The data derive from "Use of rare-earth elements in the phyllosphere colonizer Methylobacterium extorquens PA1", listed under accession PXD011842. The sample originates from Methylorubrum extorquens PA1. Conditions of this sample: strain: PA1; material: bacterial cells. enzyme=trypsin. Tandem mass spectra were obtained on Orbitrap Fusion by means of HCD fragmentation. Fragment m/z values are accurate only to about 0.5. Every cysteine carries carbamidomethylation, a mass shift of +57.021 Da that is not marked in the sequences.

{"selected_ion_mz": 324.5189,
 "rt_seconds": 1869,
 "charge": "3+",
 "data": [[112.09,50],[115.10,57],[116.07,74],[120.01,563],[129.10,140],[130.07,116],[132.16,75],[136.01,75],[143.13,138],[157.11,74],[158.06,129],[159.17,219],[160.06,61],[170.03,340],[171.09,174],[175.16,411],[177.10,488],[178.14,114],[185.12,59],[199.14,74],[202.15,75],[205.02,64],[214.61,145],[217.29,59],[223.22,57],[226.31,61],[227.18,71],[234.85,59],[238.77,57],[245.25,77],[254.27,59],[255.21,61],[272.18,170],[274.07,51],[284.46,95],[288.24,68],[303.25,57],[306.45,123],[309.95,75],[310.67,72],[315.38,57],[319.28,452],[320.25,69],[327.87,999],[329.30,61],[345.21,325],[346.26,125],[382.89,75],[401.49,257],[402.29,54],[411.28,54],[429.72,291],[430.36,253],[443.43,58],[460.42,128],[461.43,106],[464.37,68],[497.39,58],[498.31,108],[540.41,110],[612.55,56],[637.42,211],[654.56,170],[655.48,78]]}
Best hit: LGFPERPR
Assignment confidence: very high, 99%
Precursor error: +0.0 ppm; Matched intensity: 35%; Bond coverage: 5 of 7
Fragment annotation: y1 +R (175.16), y2 +P (272.18), y5 +PER (654.56), y5 2+ (327.87), y6 2+ +F (401.49), y7 2+ +G (429.72), y1-NH3 (158.06), a2 (143.13), imm(F) (120.01), y5 iso1 (655.48)